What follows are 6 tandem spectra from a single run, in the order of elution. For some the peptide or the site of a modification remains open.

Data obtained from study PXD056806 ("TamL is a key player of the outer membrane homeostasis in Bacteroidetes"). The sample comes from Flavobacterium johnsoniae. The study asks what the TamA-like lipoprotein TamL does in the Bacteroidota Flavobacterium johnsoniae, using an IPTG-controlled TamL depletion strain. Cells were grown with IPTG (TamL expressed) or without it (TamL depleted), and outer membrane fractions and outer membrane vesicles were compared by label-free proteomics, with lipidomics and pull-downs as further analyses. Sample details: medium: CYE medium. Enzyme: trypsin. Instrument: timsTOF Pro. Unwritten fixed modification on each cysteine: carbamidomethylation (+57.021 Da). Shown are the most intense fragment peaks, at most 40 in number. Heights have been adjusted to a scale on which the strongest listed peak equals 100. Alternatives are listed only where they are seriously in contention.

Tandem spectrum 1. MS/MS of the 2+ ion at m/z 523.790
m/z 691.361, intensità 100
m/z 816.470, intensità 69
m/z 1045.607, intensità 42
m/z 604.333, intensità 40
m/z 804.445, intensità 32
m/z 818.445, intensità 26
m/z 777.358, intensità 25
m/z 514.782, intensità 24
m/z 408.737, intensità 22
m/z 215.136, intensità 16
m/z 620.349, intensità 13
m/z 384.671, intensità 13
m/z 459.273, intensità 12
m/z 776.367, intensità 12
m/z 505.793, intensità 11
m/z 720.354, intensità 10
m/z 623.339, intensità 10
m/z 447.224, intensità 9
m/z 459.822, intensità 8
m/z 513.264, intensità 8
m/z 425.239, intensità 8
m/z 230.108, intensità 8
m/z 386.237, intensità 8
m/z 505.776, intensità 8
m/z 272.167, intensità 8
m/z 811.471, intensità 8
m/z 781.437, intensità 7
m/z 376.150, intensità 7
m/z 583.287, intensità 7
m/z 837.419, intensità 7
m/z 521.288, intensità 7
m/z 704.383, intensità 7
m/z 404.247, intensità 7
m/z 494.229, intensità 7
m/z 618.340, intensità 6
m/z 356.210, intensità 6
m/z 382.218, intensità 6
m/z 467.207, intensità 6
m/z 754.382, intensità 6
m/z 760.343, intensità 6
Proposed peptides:
#1 EILSAEEKK: confident, 99%
Molecular formula: C45H79N11O17
Calculated mass: 1045.5655 Da
Source protein: Urocanate hydratase (hutU, A0A1J7C8S5)
Species: Flavobacterium johnsoniae
Peak identities:
m/z 691.361, intensità 100 = y6
m/z 816.470, intensità 69 = unknown
m/z 1045.607, intensità 42 = unknown
m/z 604.333, intensità 40 = y5
m/z 804.445, intensità 32 = y7
m/z 818.445, intensità 26 = unknown
m/z 777.358, intensità 25 = unknown
m/z 514.782, intensità 24 = p-H2O 2+
m/z 408.737, intensità 22 = unknown
m/z 215.136, intensità 16 = a2
m/z 620.349, intensità 13 = unknown
m/z 384.671, intensità 13 = unknown
m/z 459.273, intensità 12 = y8 2+
m/z 776.367, intensità 12 = unknown
m/z 505.793, intensità 11 = unknown
m/z 720.354, intensità 10 = unknown
m/z 623.339, intensità 10 = unknown
m/z 447.224, intensità 9 = unknown
m/z 459.822, intensità 8 = unknown
m/z 513.264, intensità 8 = unknown
m/z 425.239, intensità 8 = b4-H2O
m/z 230.108, intensità 8 = unknown
m/z 386.237, intensità 8 = y3-H2O
m/z 505.776, intensità 8 = unknown
m/z 272.167, intensità 8 = unknown
m/z 811.471, intensità 8 = unknown
m/z 781.437, intensità 7 = unknown
m/z 376.150, intensità 7 = unknown
m/z 583.287, intensità 7 = unknown
m/z 837.419, intensità 7 = unknown
m/z 521.288, intensità 7 = unknown
m/z 704.383, intensità 7 = unknown
m/z 404.247, intensità 7 = y3
m/z 494.229, intensità 7 = unknown
m/z 618.340, intensità 6 = unknown
m/z 356.210, intensità 6 = unknown
m/z 382.218, intensità 6 = unknown
m/z 467.207, intensità 6 = unknown
m/z 754.382, intensità 6 = unknown
m/z 760.343, intensità 6 = unknown

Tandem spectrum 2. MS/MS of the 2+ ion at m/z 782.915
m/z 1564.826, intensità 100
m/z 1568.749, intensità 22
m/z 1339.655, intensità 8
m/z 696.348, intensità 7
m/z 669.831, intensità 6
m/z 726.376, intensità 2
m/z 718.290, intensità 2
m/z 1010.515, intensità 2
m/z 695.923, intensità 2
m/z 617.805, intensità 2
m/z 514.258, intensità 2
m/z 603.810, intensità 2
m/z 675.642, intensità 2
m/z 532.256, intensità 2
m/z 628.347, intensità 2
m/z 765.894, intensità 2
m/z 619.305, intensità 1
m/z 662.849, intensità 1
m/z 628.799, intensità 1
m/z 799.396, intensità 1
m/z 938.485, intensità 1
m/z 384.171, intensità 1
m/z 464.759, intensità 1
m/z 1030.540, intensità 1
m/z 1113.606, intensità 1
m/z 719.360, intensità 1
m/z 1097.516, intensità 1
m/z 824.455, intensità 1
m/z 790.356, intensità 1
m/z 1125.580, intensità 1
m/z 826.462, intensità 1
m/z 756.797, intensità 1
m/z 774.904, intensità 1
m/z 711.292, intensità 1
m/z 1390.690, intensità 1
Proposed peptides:
#1 ILSQNANKPFNYR: probable, 90%
Molecular formula: C70H109N21O20
Calculated mass: 1563.8158 Da
Source protein: Ribonuclease R (rnr, A0A1M5HMR3)
Species: Flavobacterium johnsoniae
Peak identities:
m/z 1564.826, intensità 100 = p
m/z 1568.749, intensità 22 = unknown
m/z 1339.655, intensità 8 = unknown
m/z 696.348, intensità 7 = y5
m/z 669.831, intensità 6 = y11 2+
m/z 726.376, intensità 2 = y12 2+
m/z 718.290, intensità 2 = unknown
m/z 1010.515, intensità 2 = unknown
m/z 695.923, intensità 2 = unknown
m/z 617.805, intensità 2 = y10-NH3 2+
m/z 514.258, intensità 2 = unknown
m/z 603.810, intensità 2 = unknown
m/z 675.642, intensità 2 = unknown
m/z 532.256, intensità 2 = unknown
m/z 628.347, intensità 2 = unknown
m/z 765.894, intensità 2 = unknown
m/z 619.305, intensità 1 = unknown
m/z 662.849, intensità 1 = unknown
m/z 628.799, intensità 1 = unknown
m/z 799.396, intensità 1 = unknown
m/z 938.485, intensità 1 = y7
m/z 384.171, intensità 1 = unknown
m/z 464.759, intensità 1 = unknown
m/z 1030.540, intensità 1 = unknown
m/z 1113.606, intensità 1 = b10
m/z 719.360, intensità 1 = unknown
m/z 1097.516, intensità 1 = unknown
m/z 824.455, intensità 1 = unknown
m/z 790.356, intensità 1 = unknown
m/z 1125.580, intensità 1 = unknown
m/z 826.462, intensità 1 = unknown
m/z 756.797, intensità 1 = unknown
m/z 774.904, intensità 1 = unknown
m/z 711.292, intensità 1 = unknown
m/z 1390.690, intensità 1 = unknown

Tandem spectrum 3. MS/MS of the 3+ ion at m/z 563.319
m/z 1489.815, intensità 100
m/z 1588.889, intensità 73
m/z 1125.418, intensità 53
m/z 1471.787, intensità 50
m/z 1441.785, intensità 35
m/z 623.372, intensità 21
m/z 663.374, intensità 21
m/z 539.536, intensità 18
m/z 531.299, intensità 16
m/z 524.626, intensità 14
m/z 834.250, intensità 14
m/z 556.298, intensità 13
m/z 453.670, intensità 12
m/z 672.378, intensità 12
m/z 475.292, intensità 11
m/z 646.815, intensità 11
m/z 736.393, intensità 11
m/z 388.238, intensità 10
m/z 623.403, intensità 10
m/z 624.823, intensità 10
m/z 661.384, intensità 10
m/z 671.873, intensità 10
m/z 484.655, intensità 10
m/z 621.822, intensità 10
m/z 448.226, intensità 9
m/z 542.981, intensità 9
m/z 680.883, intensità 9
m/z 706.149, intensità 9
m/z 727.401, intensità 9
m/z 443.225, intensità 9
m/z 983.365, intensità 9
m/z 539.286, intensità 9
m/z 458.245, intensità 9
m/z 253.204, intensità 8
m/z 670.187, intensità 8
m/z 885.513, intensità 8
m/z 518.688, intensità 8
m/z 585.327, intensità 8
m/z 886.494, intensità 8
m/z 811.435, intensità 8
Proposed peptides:
#1 VVEDIKTELGLKDTK: probable, 90%
Molecular formula: C74H130N18O26
Calculated mass: 1686.9404 Da
Peak identities:
m/z 1489.815, intensità 100 = y13
m/z 1588.889, intensità 73 = y14
m/z 1125.418, intensità 53 = unknown
m/z 1471.787, intensità 50 = y13-H2O
m/z 1441.785, intensità 35 = unknown
m/z 623.372, intensità 21 = y11 2+
m/z 663.374, intensità 21 = unknown
m/z 539.536, intensità 18 = unknown
m/z 531.299, intensità 16 = unknown
m/z 524.626, intensità 14 = unknown
m/z 834.250, intensità 14 = unknown
m/z 556.298, intensità 13 = b5
m/z 453.670, intensità 12 = unknown
m/z 672.378, intensità 12 = y12-NH3 2+
m/z 475.292, intensità 11 = unknown
m/z 646.815, intensità 11 = unknown
m/z 736.393, intensità 11 = y13-H2O 2+
m/z 388.238, intensità 10 = unknown
m/z 623.403, intensità 10 = unknown
m/z 624.823, intensità 10 = unknown
m/z 661.384, intensità 10 = y6
m/z 671.873, intensità 10 = y12-H2O 2+
m/z 484.655, intensità 10 = unknown
m/z 621.822, intensità 10 = unknown
m/z 448.226, intensità 9 = unknown
m/z 542.981, intensità 9 = unknown
m/z 680.883, intensità 9 = y12 2+
m/z 706.149, intensità 9 = unknown
m/z 727.401, intensità 9 = unknown
m/z 443.225, intensità 9 = unknown
m/z 983.365, intensità 9 = unknown
m/z 539.286, intensità 9 = unknown
m/z 458.245, intensità 9 = unknown
m/z 253.204, intensità 8 = unknown
m/z 670.187, intensità 8 = unknown
m/z 885.513, intensità 8 = y8-H2O
m/z 518.688, intensità 8 = unknown
m/z 585.327, intensità 8 = unknown
m/z 886.494, intensità 8 = y8-NH3
m/z 811.435, intensità 8 = unknown

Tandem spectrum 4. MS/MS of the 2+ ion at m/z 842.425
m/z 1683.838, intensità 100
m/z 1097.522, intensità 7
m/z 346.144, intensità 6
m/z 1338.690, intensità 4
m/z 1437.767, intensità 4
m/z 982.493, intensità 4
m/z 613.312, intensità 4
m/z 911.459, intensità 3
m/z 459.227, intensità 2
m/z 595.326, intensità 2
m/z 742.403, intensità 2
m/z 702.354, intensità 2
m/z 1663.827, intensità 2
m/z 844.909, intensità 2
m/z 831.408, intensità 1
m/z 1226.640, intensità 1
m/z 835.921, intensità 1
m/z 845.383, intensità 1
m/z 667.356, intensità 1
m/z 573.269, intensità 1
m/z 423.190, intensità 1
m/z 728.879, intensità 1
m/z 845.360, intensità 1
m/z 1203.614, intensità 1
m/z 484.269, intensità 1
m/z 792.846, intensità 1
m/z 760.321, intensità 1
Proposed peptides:
#1 MDVLKDASSAAIYGSR: probable, 90%
Molecular formula: C71H118N20O25S
Calculated mass: 1682.8298 Da
Peak identities:
m/z 1683.838, intensità 100 = p
m/z 1097.522, intensità 7 = y11
m/z 346.144, intensità 6 = b3
m/z 1338.690, intensità 4 = y13
m/z 1437.767, intensità 4 = y14
m/z 982.493, intensità 4 = y10
m/z 613.312, intensità 4 = y12 2+
m/z 911.459, intensità 3 = y9
m/z 459.227, intensità 2 = b4
m/z 595.326, intensità 2 = y5
m/z 742.403, intensità 2 = unknown
m/z 702.354, intensità 2 = b6
m/z 1663.827, intensità 2 = unknown
m/z 844.909, intensità 2 = unknown
m/z 831.408, intensità 1 = unknown
m/z 1226.640, intensità 1 = unknown
m/z 835.921, intensità 1 = unknown
m/z 845.383, intensità 1 = unknown
m/z 667.356, intensità 1 = unknown
m/z 573.269, intensità 1 = unknown
m/z 423.190, intensità 1 = unknown
m/z 728.879, intensità 1 = unknown
m/z 845.360, intensità 1 = unknown
m/z 1203.614, intensità 1 = unknown
m/z 484.269, intensità 1 = unknown
m/z 792.846, intensità 1 = unknown
m/z 760.321, intensità 1 = unknown

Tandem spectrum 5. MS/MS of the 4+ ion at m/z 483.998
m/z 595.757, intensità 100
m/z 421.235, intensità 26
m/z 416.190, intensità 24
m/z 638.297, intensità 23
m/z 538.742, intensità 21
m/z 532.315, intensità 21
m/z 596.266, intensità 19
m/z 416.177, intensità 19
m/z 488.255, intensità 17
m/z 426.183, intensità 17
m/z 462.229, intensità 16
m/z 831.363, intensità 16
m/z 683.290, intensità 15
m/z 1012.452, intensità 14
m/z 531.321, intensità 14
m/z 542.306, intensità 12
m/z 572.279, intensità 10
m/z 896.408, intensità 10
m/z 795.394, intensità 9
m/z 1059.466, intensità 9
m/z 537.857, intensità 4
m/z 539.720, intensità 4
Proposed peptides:
#1 MYNRHEMLDIVIVDGK: possible, 60%
Peak identities:
m/z 595.757, intensità 100 = b9 2+
m/z 421.235, intensità 26 = y8-NH3 2+
m/z 416.190, intensità 24 = unknown
m/z 638.297, intensità 23 = unknown
m/z 538.742, intensità 21 = unknown
m/z 532.315, intensità 21 = unknown
m/z 596.266, intensità 19 = unknown
m/z 416.177, intensità 19 = b6 2+
m/z 488.255, intensità 17 = unknown
m/z 426.183, intensità 17 = unknown
m/z 462.229, intensità 16 = unknown
m/z 831.363, intensità 16 = b6
m/z 683.290, intensità 15 = unknown
m/z 1012.452, intensità 14 = unknown
m/z 531.321, intensità 14 = y5
m/z 542.306, intensità 12 = unknown
m/z 572.279, intensità 10 = unknown
m/z 896.408, intensità 10 = unknown
m/z 795.394, intensità 9 = unknown
m/z 1059.466, intensità 9 = unknown
m/z 537.857, intensità 4 = unknown
m/z 539.720, intensità 4 = unknown

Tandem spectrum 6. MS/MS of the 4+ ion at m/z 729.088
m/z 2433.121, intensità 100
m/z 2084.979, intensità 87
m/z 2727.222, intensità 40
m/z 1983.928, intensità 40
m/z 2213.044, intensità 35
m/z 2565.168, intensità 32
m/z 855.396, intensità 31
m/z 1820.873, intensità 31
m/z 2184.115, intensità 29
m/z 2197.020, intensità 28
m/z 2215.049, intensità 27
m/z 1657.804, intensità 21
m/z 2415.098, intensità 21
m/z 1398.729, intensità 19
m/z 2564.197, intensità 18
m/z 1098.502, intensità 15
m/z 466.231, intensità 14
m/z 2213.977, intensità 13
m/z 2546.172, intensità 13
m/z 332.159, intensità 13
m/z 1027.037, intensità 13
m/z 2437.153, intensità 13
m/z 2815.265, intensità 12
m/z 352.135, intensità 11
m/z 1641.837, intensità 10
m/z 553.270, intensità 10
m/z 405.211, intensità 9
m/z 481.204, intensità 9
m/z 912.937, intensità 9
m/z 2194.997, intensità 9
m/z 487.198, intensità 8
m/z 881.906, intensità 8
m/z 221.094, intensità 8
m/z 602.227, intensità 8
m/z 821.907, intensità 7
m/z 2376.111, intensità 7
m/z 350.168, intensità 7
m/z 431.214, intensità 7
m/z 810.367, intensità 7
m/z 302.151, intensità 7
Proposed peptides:
#1 VSYMGYQTYYEEYKGLTENKDFGK: probable, 90%
Molecular formula: C133H189N29O43S
Calculated mass: 2912.3215 Da
Source protein: Outer membrane receptor proteins, mostly Fe transport (SAMN05444388_113112, A0A1M5UEQ7)
Species: Flavobacterium johnsoniae
Peak identities:
m/z 2433.121, intensità 100 = y20
m/z 2084.979, intensità 87 = y17
m/z 2727.222, intensità 40 = y22
m/z 1983.928, intensità 40 = y16
m/z 2213.044, intensità 35 = y18
m/z 2565.168, intensità 32 = unknown
m/z 855.396, intensità 31 = y21 3+
m/z 1820.873, intensità 31 = y15
m/z 2184.115, intensità 29 = unknown
m/z 2197.020, intensità 28 = unknown
m/z 2215.049, intensità 27 = unknown
m/z 1657.804, intensità 21 = y14
m/z 2415.098, intensità 21 = y20-H2O
m/z 1398.729, intensità 19 = unknown
m/z 2564.197, intensità 18 = y21
m/z 1098.502, intensità 15 = y18-NH3 2+
m/z 466.231, intensità 14 = y4
m/z 2213.977, intensità 13 = unknown
m/z 2546.172, intensità 13 = y21-H2O
m/z 332.159, intensità 13 = b3-H2O
m/z 1027.037, intensità 13 = unknown
m/z 2437.153, intensità 13 = unknown
m/z 2815.265, intensità 12 = unknown
m/z 352.135, intensità 11 = internal-YMG
m/z 1641.837, intensità 10 = unknown
m/z 553.270, intensità 10 = y14 3+
m/z 405.211, intensità 9 = unknown
m/z 481.204, intensità 9 = b4
m/z 912.937, intensità 9 = unknown
m/z 2194.997, intensità 9 = y18-H2O
m/z 487.198, intensità 8 = unknown
m/z 881.906, intensità 8 = unknown
m/z 221.094, intensità 8 = unknown
m/z 602.227, intensità 8 = unknown
m/z 821.907, intensità 7 = unknown
m/z 2376.111, intensità 7 = y19
m/z 350.168, intensità 7 = b3
m/z 431.214, intensità 7 = unknown
m/z 810.367, intensità 7 = unknown
m/z 302.151, intensità 7 = unknown